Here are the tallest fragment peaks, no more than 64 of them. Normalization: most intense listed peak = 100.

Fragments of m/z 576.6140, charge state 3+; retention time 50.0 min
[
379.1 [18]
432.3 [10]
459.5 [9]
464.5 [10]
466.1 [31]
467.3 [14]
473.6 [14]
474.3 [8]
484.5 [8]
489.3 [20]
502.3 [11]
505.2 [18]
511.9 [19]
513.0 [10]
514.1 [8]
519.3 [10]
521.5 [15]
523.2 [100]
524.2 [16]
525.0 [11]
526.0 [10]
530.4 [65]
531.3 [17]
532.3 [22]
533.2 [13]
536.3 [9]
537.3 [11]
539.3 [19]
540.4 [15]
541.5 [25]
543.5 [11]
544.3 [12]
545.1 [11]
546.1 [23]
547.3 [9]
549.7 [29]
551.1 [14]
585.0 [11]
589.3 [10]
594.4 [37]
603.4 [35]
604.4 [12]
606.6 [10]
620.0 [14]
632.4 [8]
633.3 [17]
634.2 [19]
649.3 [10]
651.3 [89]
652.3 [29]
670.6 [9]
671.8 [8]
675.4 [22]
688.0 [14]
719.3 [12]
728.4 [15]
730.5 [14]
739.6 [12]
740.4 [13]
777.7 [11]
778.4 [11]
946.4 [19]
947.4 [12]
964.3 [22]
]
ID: LTDLEM(ox)GSTLGAGSFGR (very likely)
Elemental formula: C72H118N20O27S
Monoisotopic mass: 1726.8196 Da
Precursor mass error: +0.3 ppm
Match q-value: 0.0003
Observed mass: 1726.820 Da
Annotated peaks:
379.1	y(3)
432.3	b(8)++
466.1	y(4)
505.2	y(11)++ or y(5)-H2O
523.2	y(5)
524.2	y(5) isotope
530.4	b(10)-H2O++
539.3	b(10)++
594.4	y(6) or b(12)-H2O++
603.4	b(12)++
634.2	y(7)-NH3 or y(13)-H2O++
651.3	y(7)
652.3	y(7) isotope
675.4	b(14)++
719.3	b(6)
964.3	b(9)

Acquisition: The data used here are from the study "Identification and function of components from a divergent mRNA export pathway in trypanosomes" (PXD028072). Sample species: Trypanosoma cruzi Dm28c. Sample conditions: strain: Dm28c; treatment: pull-down bait TcSub2. Enzyme used for proteolysis: trypsin. Spectra from LTQ Orbitrap XL ETD. Low-resolution MS/MS; allow 0.5 m/z on fragment masses.